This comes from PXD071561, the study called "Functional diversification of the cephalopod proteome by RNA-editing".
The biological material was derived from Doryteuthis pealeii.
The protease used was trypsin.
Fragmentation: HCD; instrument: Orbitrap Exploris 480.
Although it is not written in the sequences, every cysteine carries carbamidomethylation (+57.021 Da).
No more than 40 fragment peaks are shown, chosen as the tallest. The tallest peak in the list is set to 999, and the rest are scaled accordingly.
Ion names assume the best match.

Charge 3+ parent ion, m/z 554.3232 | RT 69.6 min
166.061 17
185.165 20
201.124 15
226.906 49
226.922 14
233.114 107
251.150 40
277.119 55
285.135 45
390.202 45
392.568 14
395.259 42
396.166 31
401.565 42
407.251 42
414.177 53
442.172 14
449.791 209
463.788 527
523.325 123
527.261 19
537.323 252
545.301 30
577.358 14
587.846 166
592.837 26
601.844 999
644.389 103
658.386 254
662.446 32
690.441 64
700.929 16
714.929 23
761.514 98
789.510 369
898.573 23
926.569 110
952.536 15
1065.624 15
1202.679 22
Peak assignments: 233.11 [y_2], 251.15 [b_2], 407.25 [b_3], 577.36 [b_5], 690.44 [b_6], 789.51 [b_7], 395.26 [b_7^2+], 926.57 [b_8], 463.79 [b_8^2+], 537.32 [b_9^2+], 1202.68 [b_10], 601.84 [b_10^2+], 658.39 [b_11^2+], 714.93 [b_12^2+], 592.84 [b_10-18^2+], 662.45 [a_6], 761.51 [a_7], 898.57 [a_8], 277.12 [internal FE], 285.14 [internal HF], 390.20 [internal FEL], 396.17 [internal HFE-18], 414.18 [internal HFE], 527.26 [internal HFEL]
Top hit: LHRLGLVHFELLVD
Probability: 99%
Precursor error: +1.0 ppm
Explained intensity: 79%
Bonds covered: 10 of 13
Protein match: Na+/K+ ATPase beta subunit (A4LAB0)